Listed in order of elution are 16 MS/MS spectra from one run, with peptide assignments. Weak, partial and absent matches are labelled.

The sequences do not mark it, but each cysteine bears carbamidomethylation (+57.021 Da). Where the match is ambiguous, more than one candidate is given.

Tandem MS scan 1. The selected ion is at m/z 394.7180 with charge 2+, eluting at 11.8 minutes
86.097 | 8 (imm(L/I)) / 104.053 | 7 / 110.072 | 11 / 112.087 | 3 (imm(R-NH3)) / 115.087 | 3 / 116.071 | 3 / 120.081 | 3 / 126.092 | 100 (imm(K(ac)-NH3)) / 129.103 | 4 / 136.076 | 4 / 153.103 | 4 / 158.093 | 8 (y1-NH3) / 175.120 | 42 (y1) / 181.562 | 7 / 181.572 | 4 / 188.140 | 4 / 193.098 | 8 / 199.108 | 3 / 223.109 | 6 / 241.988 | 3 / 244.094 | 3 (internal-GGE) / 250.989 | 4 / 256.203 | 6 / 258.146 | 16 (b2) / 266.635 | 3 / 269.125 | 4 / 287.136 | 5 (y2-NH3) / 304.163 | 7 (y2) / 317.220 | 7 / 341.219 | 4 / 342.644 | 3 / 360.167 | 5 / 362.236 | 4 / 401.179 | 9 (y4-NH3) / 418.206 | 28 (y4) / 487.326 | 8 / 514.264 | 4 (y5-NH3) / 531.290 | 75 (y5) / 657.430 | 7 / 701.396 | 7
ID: K[+42.0106]SLGGER (0.85); alternatively [+42.0106]-KSLGGER (0.05)
The fragments leave the site open.
Modified residues: acetylation on K1; Theoretical neutral mass: 787.4188 Da; Explained intensity: 70%; Bonds covered: 4 of 6

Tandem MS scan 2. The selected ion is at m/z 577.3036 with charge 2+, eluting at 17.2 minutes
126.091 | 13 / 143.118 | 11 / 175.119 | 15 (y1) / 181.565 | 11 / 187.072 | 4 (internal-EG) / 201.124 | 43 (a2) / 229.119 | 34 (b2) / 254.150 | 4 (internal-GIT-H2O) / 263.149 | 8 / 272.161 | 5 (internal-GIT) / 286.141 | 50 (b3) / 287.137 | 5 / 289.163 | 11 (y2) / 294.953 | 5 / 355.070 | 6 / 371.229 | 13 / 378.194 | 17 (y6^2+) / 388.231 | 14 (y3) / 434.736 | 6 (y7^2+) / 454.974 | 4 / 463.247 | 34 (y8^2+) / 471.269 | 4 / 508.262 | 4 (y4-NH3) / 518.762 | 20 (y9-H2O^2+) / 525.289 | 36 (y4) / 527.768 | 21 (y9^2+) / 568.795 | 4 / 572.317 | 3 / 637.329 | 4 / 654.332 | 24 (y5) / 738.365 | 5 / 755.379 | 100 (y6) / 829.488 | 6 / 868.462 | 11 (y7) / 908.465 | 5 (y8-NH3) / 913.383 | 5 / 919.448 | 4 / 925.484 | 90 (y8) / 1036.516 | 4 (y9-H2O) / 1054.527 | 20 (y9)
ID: VEGITEHVNR (0.99)
Modified residues: none; Theoretical neutral mass: 1152.5887 Da; Explained intensity: 84%; Bonds covered: 9 of 9

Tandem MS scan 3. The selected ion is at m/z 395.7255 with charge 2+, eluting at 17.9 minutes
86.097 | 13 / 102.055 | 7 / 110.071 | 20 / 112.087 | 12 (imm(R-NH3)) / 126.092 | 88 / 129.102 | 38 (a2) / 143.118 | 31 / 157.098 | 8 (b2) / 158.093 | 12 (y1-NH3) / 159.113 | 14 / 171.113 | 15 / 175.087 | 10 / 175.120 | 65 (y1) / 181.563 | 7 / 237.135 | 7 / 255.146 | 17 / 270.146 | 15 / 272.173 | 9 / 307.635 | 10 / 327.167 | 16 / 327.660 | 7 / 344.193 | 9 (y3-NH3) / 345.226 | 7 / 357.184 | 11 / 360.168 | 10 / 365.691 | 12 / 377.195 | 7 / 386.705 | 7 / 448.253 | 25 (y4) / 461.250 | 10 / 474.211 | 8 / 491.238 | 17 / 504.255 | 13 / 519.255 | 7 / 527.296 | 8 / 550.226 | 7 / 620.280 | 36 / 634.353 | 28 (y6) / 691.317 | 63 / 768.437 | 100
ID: GVSVSSVR (0.90)
Modified residues: none; Theoretical neutral mass: 789.4345 Da; Explained intensity: 24%; Bonds covered: 3 of 7

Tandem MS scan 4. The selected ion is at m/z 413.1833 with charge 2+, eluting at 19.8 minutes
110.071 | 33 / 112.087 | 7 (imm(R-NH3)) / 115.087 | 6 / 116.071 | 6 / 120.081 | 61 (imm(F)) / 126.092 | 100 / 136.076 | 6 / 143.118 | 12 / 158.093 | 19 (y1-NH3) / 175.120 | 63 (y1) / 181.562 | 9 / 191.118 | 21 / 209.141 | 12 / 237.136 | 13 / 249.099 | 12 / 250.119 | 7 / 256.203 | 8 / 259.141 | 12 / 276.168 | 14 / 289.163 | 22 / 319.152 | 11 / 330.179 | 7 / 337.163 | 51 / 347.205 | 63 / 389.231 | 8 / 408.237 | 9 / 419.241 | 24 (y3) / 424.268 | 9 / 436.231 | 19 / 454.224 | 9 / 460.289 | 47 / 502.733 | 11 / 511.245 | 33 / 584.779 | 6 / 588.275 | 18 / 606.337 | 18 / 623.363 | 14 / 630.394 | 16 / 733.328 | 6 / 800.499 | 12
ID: M[+15.9949]GSDPFR (0.85)
Modified residues: oxidation on M1; Theoretical neutral mass: 824.3487 Da; Explained intensity: 21%; Bonds covered: 2 of 6

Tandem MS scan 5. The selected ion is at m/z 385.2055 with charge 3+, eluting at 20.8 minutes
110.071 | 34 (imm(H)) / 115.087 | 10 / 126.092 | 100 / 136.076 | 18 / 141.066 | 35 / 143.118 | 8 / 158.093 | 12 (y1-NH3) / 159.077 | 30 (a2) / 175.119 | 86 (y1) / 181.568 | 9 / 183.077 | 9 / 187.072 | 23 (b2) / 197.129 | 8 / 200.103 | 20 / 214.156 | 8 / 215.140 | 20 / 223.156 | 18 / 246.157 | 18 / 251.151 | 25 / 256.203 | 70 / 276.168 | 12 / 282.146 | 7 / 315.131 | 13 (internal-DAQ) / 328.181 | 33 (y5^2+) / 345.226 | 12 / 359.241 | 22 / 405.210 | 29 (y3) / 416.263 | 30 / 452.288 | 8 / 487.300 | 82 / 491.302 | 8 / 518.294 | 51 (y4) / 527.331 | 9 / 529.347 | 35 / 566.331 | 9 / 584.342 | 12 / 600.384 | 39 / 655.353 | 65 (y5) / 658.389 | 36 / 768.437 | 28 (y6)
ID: ADAQIHITER (0.99)
Modified residues: none; Theoretical neutral mass: 1152.5887 Da; Explained intensity: 37%; Bonds covered: 6 of 9

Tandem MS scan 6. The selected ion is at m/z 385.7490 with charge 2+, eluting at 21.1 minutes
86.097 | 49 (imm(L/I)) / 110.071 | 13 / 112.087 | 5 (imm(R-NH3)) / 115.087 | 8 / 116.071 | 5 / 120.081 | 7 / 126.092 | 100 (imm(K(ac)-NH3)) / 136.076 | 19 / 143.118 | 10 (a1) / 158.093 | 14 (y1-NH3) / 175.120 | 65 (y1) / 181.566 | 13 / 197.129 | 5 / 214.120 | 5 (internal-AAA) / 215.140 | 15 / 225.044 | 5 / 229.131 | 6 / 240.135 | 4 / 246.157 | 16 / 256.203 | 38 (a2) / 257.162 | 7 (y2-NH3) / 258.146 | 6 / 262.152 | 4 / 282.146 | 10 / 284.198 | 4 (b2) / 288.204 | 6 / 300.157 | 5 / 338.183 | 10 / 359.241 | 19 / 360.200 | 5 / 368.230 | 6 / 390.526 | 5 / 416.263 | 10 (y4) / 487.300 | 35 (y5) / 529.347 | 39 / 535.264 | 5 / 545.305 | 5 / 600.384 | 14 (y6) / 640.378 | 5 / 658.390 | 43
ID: K[+42.0106]LAAAVR (0.98)
Modified residues: acetylation on K1; Theoretical neutral mass: 769.4810 Da; Explained intensity: 55%; Bonds covered: 4 of 6

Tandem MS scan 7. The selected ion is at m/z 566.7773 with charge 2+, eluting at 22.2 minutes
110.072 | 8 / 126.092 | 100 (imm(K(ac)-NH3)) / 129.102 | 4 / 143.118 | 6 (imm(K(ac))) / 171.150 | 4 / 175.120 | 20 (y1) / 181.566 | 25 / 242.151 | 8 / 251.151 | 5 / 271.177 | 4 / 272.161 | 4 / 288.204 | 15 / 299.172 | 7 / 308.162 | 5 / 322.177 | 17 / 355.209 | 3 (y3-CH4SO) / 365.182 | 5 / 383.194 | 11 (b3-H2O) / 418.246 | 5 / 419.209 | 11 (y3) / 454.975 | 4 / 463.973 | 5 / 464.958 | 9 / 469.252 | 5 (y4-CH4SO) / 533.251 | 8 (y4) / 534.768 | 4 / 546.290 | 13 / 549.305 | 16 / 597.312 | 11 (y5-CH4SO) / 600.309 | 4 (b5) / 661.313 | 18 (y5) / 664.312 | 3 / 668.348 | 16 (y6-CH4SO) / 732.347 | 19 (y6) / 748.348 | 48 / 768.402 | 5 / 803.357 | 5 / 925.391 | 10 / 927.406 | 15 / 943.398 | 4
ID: [+42.0106]-STK[+42.0106]AQNPM[+15.9949]R (0.99)
Modified residues: acetylation on the N-terminus, acetylation on K3 and oxidation on M8; Theoretical neutral mass: 1131.5343 Da; Explained intensity: 47%; Bonds covered: 5 of 8

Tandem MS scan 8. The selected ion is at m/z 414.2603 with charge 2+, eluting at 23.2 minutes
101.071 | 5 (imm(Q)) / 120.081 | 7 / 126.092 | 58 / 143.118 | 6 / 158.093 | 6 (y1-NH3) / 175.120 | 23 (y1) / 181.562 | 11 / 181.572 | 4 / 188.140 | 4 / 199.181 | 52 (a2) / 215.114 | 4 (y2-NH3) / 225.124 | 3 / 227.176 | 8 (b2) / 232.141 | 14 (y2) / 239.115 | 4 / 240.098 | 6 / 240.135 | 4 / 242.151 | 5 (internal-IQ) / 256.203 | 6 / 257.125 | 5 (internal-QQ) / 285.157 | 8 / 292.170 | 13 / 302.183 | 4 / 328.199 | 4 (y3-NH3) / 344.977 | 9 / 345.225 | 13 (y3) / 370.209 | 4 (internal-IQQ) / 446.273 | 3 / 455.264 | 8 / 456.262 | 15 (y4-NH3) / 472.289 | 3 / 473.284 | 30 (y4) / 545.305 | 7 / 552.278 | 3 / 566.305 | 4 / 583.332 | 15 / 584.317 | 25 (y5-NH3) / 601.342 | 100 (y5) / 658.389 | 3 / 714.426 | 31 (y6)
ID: IIQQLGR (0.99)
Modified residues: none; Theoretical neutral mass: 826.5025 Da; Explained intensity: 64%; Bonds covered: 6 of 6

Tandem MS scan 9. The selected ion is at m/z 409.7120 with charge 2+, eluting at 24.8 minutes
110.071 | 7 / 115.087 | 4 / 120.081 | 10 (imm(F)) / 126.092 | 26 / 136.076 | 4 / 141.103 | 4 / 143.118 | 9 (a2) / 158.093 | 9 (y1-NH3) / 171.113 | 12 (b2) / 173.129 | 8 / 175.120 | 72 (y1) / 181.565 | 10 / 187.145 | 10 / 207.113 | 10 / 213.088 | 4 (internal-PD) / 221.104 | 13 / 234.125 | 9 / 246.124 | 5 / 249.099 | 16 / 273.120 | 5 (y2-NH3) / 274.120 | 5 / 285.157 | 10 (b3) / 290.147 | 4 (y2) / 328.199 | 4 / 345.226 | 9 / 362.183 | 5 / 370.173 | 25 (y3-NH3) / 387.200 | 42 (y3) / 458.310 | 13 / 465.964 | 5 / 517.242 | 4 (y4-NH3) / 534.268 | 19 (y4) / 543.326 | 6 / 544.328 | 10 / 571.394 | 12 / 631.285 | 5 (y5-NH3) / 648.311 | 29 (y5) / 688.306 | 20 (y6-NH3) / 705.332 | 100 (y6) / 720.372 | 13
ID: IGNFPDR (0.99)
Modified residues: none; Theoretical neutral mass: 817.4083 Da; Explained intensity: 65%; Bonds covered: 6 of 6

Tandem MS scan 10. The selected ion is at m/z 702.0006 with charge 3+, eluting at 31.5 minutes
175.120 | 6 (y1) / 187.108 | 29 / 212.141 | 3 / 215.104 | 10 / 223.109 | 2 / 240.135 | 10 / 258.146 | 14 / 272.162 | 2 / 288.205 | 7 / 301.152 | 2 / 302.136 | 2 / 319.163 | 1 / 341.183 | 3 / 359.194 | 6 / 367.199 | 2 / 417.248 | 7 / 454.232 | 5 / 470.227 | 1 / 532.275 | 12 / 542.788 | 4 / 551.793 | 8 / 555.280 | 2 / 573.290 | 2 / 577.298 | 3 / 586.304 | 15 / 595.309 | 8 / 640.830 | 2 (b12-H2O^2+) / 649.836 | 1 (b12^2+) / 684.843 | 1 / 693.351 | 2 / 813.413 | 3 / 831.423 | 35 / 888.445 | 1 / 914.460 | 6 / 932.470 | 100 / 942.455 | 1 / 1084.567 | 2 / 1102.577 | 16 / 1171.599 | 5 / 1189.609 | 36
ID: TAHELSM[+15.9949]QTVAIYSHEDR (0.60)

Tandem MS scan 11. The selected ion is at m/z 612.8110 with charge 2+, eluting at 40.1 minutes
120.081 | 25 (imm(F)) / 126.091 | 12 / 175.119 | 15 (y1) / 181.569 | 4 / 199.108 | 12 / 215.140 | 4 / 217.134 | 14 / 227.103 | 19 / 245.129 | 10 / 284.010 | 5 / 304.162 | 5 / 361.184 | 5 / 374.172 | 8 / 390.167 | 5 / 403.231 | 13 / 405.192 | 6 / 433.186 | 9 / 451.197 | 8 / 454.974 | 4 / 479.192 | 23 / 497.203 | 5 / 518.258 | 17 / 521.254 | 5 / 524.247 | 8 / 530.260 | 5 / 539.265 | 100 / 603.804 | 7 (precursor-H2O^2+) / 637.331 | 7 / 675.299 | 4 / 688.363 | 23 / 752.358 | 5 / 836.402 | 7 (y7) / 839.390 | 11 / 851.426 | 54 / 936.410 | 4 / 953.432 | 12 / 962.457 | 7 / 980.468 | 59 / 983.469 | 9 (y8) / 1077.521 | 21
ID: QLFSNQQGFR (0.90)
Modified residues: none; Theoretical neutral mass: 1223.6047 Da; Explained intensity: 11%; Bonds covered: 3 of 9

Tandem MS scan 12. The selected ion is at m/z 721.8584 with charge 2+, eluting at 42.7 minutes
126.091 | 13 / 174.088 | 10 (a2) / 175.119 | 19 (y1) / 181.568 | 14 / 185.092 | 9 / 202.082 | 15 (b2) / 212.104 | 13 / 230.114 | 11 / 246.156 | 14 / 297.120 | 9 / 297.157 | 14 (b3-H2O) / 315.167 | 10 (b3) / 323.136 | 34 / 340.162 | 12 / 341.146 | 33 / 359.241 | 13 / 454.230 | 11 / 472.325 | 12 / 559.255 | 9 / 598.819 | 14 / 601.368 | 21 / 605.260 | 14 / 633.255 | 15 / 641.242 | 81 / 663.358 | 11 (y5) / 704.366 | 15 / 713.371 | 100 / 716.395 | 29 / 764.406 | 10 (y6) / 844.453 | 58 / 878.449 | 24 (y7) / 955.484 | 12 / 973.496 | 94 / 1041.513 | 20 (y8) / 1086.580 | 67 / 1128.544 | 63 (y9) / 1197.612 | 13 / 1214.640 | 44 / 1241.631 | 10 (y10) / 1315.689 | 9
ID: NSISYNTFQNVR (0.99)
Modified residues: none; Theoretical neutral mass: 1441.6950 Da; Explained intensity: 21%; Bonds covered: 7 of 11

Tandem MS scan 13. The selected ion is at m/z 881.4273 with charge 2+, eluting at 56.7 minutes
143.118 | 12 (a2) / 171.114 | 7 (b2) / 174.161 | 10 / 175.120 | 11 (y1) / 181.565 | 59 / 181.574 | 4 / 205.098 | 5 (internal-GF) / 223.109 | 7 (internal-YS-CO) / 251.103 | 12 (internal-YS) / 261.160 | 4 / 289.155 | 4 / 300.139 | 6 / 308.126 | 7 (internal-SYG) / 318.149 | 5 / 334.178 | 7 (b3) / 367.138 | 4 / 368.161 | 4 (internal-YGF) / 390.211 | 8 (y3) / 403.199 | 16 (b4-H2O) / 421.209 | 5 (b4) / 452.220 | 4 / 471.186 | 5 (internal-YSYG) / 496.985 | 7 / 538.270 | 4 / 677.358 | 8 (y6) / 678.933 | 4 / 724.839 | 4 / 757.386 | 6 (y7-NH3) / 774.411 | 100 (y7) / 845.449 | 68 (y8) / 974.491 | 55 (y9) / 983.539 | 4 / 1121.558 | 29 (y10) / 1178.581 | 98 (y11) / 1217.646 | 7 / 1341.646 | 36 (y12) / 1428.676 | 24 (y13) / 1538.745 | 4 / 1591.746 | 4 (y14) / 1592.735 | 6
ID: GIYSYGFEAPSSIQSR (0.99)
Modified residues: none; Theoretical neutral mass: 1760.8370 Da; Explained intensity: 79%; Bonds covered: 11 of 15

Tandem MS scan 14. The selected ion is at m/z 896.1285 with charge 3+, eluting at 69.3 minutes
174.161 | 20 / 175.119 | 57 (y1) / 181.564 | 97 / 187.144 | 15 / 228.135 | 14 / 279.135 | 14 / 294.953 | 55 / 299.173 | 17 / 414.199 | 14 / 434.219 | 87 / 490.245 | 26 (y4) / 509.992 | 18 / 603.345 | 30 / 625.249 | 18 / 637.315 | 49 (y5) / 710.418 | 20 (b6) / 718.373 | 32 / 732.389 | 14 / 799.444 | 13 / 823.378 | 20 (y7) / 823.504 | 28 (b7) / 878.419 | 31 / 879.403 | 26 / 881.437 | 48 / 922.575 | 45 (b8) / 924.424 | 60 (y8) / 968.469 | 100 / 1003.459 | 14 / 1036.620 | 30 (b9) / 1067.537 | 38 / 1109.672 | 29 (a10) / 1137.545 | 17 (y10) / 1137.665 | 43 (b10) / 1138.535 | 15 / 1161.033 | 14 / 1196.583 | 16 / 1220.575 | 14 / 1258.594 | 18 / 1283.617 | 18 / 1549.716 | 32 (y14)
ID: RPIELTLVNTPNSNNVTADFPSMR (0.90)
Modified residues: none; Theoretical neutral mass: 2685.3544 Da; Explained intensity: 36%; Bonds covered: 11 of 23

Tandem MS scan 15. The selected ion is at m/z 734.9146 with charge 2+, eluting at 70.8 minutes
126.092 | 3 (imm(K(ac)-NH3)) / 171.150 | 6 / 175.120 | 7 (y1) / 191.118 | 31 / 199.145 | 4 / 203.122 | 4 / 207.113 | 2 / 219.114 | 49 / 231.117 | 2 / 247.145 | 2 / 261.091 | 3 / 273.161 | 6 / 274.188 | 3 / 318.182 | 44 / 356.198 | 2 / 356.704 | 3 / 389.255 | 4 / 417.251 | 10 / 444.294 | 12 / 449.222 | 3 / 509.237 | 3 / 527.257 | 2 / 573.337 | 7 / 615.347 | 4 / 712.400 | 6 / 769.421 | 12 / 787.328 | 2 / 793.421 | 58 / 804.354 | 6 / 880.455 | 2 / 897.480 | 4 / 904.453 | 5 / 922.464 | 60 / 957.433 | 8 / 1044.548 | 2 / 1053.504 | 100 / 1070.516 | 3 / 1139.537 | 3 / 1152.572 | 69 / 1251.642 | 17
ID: SK[+42.0106]YNIELPLPPR (0.55)

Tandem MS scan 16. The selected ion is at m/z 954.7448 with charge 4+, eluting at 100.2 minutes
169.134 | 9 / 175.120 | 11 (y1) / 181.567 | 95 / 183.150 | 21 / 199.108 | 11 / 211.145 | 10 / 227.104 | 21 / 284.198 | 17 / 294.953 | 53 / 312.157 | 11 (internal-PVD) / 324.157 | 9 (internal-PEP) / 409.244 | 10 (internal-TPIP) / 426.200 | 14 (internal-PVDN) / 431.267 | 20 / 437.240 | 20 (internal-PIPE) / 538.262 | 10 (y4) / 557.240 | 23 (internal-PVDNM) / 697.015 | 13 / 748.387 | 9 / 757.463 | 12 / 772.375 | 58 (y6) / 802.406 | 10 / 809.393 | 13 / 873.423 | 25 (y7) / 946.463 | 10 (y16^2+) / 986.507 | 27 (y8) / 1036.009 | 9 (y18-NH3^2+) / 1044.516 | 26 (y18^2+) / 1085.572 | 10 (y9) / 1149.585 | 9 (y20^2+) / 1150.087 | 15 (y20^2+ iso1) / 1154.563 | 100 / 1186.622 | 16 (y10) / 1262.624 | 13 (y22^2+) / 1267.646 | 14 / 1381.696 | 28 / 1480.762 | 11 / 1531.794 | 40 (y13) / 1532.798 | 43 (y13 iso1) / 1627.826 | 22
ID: ISFFAQSLSTPIPEPLPVDNMPTFTVLTPHYAER (0.90)
Modified residues: none; Theoretical neutral mass: 3814.9280 Da; Explained intensity: 45%; Bonds covered: 12 of 33

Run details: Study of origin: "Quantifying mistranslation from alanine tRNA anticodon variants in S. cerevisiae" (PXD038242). The sample material stems from Saccharomyces cerevisiae. Sample conditions: material: cells; medium: medium lacking leucine and uracil. Cleavage enzyme: trypsin. Instrument: Orbitrap Eclipse; fragmentation: HCD.